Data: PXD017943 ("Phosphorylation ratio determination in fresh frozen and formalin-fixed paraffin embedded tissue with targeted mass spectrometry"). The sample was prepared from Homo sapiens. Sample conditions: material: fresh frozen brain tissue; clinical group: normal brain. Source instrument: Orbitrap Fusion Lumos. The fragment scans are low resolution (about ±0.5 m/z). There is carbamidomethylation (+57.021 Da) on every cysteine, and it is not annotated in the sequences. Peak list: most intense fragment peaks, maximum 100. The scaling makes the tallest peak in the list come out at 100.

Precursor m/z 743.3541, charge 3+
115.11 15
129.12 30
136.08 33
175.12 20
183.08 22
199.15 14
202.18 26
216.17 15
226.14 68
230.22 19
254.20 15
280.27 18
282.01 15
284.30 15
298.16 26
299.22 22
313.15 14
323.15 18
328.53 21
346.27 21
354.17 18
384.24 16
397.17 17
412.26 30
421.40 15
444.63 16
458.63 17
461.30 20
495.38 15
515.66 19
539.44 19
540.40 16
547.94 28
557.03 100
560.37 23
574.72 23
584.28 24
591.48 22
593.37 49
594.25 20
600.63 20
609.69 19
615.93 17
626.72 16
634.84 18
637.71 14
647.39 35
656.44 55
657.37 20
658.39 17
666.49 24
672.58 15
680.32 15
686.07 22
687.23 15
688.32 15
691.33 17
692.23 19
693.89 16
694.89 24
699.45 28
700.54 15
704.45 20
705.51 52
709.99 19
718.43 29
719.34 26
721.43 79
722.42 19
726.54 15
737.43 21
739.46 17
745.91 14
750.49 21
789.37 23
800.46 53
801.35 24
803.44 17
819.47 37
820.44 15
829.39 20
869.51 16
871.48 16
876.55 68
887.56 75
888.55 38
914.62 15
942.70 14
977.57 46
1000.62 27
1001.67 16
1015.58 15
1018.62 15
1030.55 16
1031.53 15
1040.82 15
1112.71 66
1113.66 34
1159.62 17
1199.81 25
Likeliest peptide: LS(+79.97)PQGQQPLSPQSGSPQQQR
Match confidence: 0.95
Alternatives: none close
Modified residues: phosphorylation on S2
Molecular formula: C89H147N30O35P
Precursor error: +1.0 ppm
Matched intensity: 35%
Bonds covered: 9 of 19
Protein match: Synapsin-3 (SYN3, O14994)
Protein's organism: Homo sapiens
Precursor neutral mass: 2227.040 Da
Peaks accounted for: y1 175.12, b3-H3PO4 or y4^2+ 280.27, y10^2+ 557.03, b6-H3PO4 593.37, b6-H3PO4 isotope 594.25, y11^2+ 600.63, y5 656.44, y5 isotope 657.37, b6 691.33, y13^2+ 705.51, b7-H3PO4 721.43, b7-H3PO4 isotope 722.42, y7 800.46, y7 isotope 801.35, b7 819.47, b7 isotope 820.44, y8-H2O 869.51, y8 887.56, y8 isotope 888.55, b18-H3PO4^2+ 914.62, y9 1015.58, b10-H3PO4 or b19-H2O^2+ 1018.62, y10 1112.71, y10 isotope 1113.66